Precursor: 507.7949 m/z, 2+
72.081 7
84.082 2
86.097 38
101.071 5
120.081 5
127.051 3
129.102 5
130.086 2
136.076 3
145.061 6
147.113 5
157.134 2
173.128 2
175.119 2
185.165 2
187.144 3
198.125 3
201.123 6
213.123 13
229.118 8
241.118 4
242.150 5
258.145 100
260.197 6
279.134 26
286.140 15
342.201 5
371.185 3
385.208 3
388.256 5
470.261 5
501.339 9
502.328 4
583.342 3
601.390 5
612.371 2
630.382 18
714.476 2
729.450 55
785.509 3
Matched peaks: 147.113 y1, 260.197 y2, 388.256 y3, 501.339 y4, 630.382 y5, 729.450 y6, 286.140 b2, 385.208 b3, 129.102 y1-H2O, 130.086 y1-NH3, 612.371 y5-H2O, 145.061 a1, 258.145 a2, 201.123 int(VE-CO), 229.118 int(VE), 242.150 int(LQ), 342.201 int(IVE), 470.261 int(VELQ), 72.081 imm(V), 84.082 imm(K-NH3), 86.097 imm(L/I), 101.071 imm(Q)
Sequence: D(cam)IVELQLK - 40%; else (cam)-DIVELQLK - 30%
The peaks do not settle the modification site.
Precursor neutral mass: 1013.575 Da

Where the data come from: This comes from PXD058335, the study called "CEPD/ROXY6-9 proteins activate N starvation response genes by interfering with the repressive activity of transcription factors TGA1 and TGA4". Sample organism: Arabidopsis thaliana. Protein cleavage by trypsin. Instrument: Q Exactive HF. Where isotope peaks gave a fragment's charge, it was converted to its singly charged m/z.